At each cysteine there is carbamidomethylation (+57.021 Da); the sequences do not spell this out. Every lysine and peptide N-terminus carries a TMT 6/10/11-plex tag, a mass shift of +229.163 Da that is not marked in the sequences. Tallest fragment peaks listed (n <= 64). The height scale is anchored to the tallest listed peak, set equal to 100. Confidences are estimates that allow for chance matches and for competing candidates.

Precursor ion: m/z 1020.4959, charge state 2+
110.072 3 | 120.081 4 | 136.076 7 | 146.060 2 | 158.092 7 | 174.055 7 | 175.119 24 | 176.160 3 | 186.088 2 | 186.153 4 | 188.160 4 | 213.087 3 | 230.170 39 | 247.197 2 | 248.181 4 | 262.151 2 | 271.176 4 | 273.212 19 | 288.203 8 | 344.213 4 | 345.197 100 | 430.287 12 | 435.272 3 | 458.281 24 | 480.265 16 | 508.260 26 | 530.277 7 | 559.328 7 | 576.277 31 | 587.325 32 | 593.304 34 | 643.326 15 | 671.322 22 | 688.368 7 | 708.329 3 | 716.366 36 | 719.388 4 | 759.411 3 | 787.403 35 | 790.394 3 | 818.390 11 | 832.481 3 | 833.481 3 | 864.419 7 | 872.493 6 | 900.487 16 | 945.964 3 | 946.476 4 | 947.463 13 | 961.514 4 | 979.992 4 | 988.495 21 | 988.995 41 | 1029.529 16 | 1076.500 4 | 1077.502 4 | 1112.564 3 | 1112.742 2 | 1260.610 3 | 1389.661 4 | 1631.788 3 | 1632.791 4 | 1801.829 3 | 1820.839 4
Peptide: DLEEALEM[+15.9949]GVDW[+31.9898]SLR (90%)
Chemical formula: C84[13C]4H139N20[15N]O32S
Mass error: +2.6 ppm
Protein: RNA-splicing ligase RtcB homolog (Rtcb, Q99LF4)
Location: 167-181
Protein's organism: Mus musculus
Order not fixed by the main ion series: G9-V10, W12-S13
Ion assignments: 158.092 y1-NH3, 175.119 y1, 230.170 whole tag, 271.176 y2-NH3, 288.203 y2, 345.197 b1, 430.287 a2, 458.281 b2, 559.328 a3, 576.277 y4-NH3, 587.325 b3, 593.304 y4, 688.368 a4, 708.329 y5, 716.366 b4, 759.411 a5, 787.403 b5, 864.419 y7, 872.493 a6, 900.487 b6, 947.463 y8-CH4SO, 988.495 p-CH4SO^2+, 988.995 p-CH4SO^2+ isotope, 1029.529 b7, 1076.500 y9-CH4SO, 1077.502 y9-CH4SO isotope, 1112.564 b8-CH4SO, 1389.661 y12-CH4SO, 1631.788 y14-CH4SO, 1632.791 y14-CH4SO isotope

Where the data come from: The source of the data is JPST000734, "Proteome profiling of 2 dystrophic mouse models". The sample originates from Mus musculus. The sample: strain: C57BL/6 background; material: tibialis anterior muscle; health: mixed: healthy and Duchenne muscular dystrophy models; time: 16 weeks of age; multiplexed genotypes: wild type, mdx, mdx52 (3 mice each); fraction: IEF fraction 03. The proteins underwent trypsin digestion. Fragmentation by HCD; spectra measured on Q Exactive.